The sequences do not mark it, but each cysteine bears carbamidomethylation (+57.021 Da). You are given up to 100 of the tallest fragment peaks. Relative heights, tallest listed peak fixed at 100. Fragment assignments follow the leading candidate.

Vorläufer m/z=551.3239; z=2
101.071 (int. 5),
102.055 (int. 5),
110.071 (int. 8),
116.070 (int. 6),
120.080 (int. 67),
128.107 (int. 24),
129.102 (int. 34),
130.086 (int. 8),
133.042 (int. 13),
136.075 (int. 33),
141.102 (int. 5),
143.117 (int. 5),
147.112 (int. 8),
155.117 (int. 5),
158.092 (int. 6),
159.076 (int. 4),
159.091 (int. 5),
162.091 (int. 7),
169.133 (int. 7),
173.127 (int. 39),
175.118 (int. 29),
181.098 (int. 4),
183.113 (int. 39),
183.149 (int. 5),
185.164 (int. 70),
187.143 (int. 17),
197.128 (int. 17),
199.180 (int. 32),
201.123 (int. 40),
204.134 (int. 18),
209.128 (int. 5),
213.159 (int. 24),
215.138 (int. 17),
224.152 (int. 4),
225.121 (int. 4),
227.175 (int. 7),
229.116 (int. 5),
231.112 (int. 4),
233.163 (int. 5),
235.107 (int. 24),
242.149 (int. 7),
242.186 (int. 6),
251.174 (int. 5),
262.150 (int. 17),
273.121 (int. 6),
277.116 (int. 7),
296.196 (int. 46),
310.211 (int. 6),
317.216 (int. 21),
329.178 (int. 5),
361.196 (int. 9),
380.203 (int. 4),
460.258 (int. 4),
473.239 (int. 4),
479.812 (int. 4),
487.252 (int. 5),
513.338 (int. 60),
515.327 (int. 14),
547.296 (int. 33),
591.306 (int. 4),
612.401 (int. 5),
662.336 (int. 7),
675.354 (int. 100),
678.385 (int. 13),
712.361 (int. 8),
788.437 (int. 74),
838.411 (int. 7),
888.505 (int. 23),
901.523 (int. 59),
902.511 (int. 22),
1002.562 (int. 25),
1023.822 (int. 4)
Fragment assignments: 175.118 y1 +R, 361.196 y2 +W, 547.296 y4 +SV, 675.354 y5 +Q, 788.437 y6 +I, 901.523 y7 +L, 1002.562 y8 +T, 201.123 b2 +VT, 158.092 y1-NH3, 329.178 y5-H2O++, 183.113 b2-H2O, 296.196 b3-H2O, 173.127 a2, 187.143 internal-TL-CO, 197.128 internal-TL-H2O, 199.180 internal-LI-CO, 215.138 internal-TL, 227.175 internal-LI, 242.149 internal-IQ, 101.071 Q immonium, 159.091 W immonium
Best candidate: VTLIQSVWR
Chance of being right: 99%
Modifications: none; Molecular formula: C51H84N14O13; Intensity explained: 48%; Backbone bonds with an ion: 7 of 8; Order taken from the database: S6-V7

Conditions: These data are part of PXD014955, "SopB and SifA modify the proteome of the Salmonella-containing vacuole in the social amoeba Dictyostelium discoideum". Species in the dataset: Dictyostelium discoideum and Salmonella enterica subsp. enterica serovar Typhimurium str. 14028S. Recorded for this sample: fraction: gel slice 3. Peptides were generated by digestion with trypsin. Measured on Q Exactive (HCD).